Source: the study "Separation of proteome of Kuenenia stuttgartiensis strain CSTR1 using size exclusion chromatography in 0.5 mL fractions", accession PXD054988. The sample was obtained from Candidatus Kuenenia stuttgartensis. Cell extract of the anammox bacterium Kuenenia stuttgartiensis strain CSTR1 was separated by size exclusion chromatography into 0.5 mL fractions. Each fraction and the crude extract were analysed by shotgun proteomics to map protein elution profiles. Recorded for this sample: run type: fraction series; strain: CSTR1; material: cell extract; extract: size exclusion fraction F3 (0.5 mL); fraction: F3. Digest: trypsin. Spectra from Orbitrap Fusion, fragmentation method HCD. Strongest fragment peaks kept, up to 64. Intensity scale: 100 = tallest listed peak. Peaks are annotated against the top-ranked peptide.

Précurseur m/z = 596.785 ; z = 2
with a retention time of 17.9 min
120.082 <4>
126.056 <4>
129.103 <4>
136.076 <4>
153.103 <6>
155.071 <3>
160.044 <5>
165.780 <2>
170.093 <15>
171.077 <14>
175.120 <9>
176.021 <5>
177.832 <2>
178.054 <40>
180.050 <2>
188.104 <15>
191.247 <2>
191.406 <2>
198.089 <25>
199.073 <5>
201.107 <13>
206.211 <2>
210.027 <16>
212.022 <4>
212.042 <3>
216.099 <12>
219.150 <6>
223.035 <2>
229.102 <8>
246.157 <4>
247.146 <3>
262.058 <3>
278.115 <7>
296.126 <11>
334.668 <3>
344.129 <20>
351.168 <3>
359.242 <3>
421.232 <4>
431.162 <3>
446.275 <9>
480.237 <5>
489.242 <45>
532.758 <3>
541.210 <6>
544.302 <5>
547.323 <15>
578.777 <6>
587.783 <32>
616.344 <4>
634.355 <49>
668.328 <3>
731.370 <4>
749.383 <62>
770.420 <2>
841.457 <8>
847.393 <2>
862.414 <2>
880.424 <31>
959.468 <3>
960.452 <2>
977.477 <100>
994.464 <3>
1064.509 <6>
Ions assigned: y9 at 977.477 | y7 at 749.383 | y6 at 634.355 | y9^2 at 489.242 | precursor-H2O^2 at 587.783 | y8 at 880.424 | b2-H2O at 198.089 | internal-PMD at 344.129 | a2 at 188.104 | y5 at 547.323 | internal-PM-CO at 201.107 | b2 at 216.099 | b3-NH3 at 296.126 | y1 at 175.120 | y4 at 446.275 | internal-PM at 229.102 | y10 at 1064.509 | b5-H2O at 541.210 | b2-NH3 at 199.073 | y9-H2O^2 at 480.237 | y6-H2O at 616.344 | y2 at 246.157 | y7-H2O at 731.370 | internal-SPMD at 431.162 | y3 at 359.242 | y10^2 at 532.758 | y9-H2O at 959.468 | y8-H2O at 862.414 | y9-NH3 at 960.452
Peptide: QSPMDSTSLAR
Reliability: high
Other possibilities: none in contention
Modified residues: none
Theoretical neutral mass: 1191.5554 Da
Explained intensity: 72%
Bonds covered: 10 of 10
Protein: S-layer protein (KsCSTR_09970, A0A6G7GLF5)
Protein positions: 731-741
Species: Kuenenia stuttgartiensis
Precursor neutral mass: 1191.555 Da
Peptide ends: one end was not made by the enzyme